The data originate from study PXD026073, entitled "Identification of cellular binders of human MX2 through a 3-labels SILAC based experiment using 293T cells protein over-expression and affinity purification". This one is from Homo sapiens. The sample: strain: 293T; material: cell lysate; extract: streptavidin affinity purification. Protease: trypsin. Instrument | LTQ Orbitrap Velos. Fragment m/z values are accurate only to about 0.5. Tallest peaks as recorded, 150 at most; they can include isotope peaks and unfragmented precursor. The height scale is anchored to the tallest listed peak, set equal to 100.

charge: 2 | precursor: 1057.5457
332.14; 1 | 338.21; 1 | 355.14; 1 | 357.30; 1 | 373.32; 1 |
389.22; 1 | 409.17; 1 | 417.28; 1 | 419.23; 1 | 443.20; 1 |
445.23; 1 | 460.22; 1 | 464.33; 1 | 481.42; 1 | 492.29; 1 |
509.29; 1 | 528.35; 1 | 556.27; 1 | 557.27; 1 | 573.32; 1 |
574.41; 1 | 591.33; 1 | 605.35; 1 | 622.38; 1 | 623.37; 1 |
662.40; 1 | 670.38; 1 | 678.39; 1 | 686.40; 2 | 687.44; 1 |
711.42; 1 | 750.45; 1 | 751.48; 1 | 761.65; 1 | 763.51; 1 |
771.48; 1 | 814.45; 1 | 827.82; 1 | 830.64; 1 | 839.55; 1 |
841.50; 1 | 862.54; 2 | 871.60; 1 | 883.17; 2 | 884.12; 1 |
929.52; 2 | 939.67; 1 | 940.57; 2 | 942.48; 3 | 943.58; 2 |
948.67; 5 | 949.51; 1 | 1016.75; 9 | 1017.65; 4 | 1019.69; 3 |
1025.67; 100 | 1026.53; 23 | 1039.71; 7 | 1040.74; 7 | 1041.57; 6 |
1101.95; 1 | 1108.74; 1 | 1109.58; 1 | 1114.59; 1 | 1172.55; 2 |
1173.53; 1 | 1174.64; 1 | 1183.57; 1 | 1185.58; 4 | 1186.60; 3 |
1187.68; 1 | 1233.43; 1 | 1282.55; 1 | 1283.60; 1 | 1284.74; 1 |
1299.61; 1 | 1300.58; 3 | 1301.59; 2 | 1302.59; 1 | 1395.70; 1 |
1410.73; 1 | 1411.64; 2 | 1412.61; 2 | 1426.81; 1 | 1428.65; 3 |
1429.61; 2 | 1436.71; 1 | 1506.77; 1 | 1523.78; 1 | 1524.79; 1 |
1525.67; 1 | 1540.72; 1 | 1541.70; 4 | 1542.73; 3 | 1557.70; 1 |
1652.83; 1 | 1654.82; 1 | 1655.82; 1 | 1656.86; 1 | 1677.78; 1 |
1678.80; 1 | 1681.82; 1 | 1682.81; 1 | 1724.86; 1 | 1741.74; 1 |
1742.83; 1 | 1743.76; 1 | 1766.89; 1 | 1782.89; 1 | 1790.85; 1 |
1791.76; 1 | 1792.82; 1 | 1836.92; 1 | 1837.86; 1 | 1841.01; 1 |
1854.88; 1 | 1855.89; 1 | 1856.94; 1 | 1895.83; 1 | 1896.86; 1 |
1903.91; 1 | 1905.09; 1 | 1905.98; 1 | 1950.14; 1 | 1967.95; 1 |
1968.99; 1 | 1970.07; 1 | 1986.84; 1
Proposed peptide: AM[Oxidation]LQLLQDKDTYSW[Dioxidation]LLK (confidence 85%)
Chemical formula: C95H152N22O30S
Monoisotopic mass: 2113.0765 Da
Precursor error: +0.1 ppm
Intensity explained: 14%
Backbone bonds with an ion: 6 of 16
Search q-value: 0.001
Organism: Homo sapiens
Stretches of unproven order: A1-M2, L3-L5, K9-D10, T11-K17
Marked peaks: 942.48 -> y7 | 943.58 -> y7 M+1 | 948.67 -> y15^2 | 1185.58 -> y9 | 1186.60 -> y9 M+1 | 1300.58 -> y10 | 1301.59 -> y10 M+1 | 1411.64 -> y11-17 | 1412.61 -> y11-17 M+1 | 1428.65 -> y11 | 1429.61 -> y11 M+1 | 1541.70 -> y12 | 1542.73 -> y12 M+1